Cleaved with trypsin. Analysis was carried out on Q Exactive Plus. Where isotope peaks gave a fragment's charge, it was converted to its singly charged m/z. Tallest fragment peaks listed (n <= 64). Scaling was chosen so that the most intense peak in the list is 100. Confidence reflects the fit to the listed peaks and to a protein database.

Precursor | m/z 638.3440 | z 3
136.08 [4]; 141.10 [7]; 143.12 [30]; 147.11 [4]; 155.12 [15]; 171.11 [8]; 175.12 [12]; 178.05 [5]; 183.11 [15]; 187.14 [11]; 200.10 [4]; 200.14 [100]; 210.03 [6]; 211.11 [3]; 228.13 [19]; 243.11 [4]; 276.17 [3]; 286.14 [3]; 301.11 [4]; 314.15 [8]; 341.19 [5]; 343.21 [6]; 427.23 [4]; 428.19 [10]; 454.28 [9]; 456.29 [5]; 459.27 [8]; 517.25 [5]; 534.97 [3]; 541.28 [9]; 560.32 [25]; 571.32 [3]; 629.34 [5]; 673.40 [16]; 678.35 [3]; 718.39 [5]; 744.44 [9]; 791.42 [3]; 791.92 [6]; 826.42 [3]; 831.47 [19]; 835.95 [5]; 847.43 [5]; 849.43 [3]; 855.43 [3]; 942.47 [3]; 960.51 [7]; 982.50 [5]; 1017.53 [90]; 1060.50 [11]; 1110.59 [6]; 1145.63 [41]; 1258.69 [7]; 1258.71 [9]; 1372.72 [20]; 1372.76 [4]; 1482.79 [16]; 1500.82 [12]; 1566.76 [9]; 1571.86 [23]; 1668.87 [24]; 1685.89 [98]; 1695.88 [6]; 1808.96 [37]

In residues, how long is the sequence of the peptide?
Residue count: 18.

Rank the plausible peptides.
NINAQNLKGESALTNAVR - almost certain

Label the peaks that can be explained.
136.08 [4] ?; 141.10 [7] ?; 143.12 [30] int. AV-CO; 147.11 [4] ?; 155.12 [15] ?; 171.11 [8] int. AV; 175.12 [12] y1; 178.05 [5] ?; 183.11 [15] ?; 187.14 [11] ?; 200.10 [4] int. AQ; 200.14 [100] a2; 210.03 [6] ?; 211.11 [3] b2-NH3; 228.13 [19] b2; 243.11 [4] int. QN; 276.17 [3] ?; 286.14 [3] ?; 301.11 [4] ?; 314.15 [8] int. NAQ; 341.19 [5] ?; 343.21 [6] ?; 427.23 [4] int. INAQ; 428.19 [10] int. NAQN; 454.28 [9] ?; 456.29 [5] ?; 459.27 [8] y4; 517.25 [5] ?; 534.97 [3] ?; 541.28 [9] b5; 560.32 [25] y5; 571.32 [3] ?; 629.34 [5] ?; 673.40 [16] y6; 678.35 [3] ?; 718.39 [5] ?; 744.44 [9] y7; 791.42 [3] ?; 791.92 [6] ?; 826.42 [3] ?; 831.47 [19] y8; 835.95 [5] ?; 847.43 [5] ?; 849.43 [3] ?; 855.43 [3] ?; 942.47 [3] ?; 960.51 [7] y9; 982.50 [5] ?; 1017.53 [90] y10; 1060.50 [11] ?; 1110.59 [6] ?; 1145.63 [41] y11; 1258.69 [7] ?; 1258.71 [9] y12; 1372.72 [20] ?; 1372.76 [4] y13; 1482.79 [16] y14-H2O; 1500.82 [12] y14; 1566.76 [9] ?; 1571.86 [23] y15; 1668.87 [24] y16-NH3; 1685.89 [98] y16; 1695.88 [6] ?; 1808.96 [37] ?

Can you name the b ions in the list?
b2 and b5.

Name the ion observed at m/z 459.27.
The m/z 459.27 peak is y4, meaning the last 4 residues (NAVR), charge 1+.